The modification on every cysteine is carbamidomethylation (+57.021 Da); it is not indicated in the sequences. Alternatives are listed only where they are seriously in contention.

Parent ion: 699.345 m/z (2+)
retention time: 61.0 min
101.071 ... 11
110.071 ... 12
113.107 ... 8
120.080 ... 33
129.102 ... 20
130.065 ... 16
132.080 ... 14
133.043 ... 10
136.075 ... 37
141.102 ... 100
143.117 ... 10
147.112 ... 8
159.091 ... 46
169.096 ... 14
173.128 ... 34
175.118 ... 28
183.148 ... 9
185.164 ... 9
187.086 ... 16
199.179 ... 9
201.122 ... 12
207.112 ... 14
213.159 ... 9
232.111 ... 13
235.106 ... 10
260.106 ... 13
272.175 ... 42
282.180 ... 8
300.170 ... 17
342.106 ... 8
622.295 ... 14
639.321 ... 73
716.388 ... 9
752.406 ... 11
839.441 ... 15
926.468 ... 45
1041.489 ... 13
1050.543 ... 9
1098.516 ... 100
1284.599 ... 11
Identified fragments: y1 +R 175.118, y5 639.321, y6 +L 752.406, y7 +S 839.441, y8 +S 926.468, y9 +D 1041.489, y10 +G 1098.516, y11 +W 1284.599, b2 +IW 300.170, y5-NH3 622.295, a2 272.175, internal-SL-CO 173.128, internal-SL 201.122, imm F 120.080, imm Y 136.075, imm W 159.091
Proposed peptide: IWGDSSLPGFYR - 99%
Calculated mass: 1396.6776 Da
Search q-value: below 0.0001
Source protein: Mitochondrial carrier (PTTT1_LOCUS15778, A0A8J9X3F5)
Protein positions: 203-214
Taxon: Phaeodactylum tricornutum
Observed mass: 1396.675 Da
Stretches of unproven order: P8-Y11

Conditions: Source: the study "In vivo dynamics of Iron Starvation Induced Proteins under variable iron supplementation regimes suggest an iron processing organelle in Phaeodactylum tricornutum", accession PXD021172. The analysed material came from Phaeodactylum tricornutum. Conditions of this sample: material: cells. Protease: trypsin. Tandem mass spectra were obtained on Q Exactive Plus.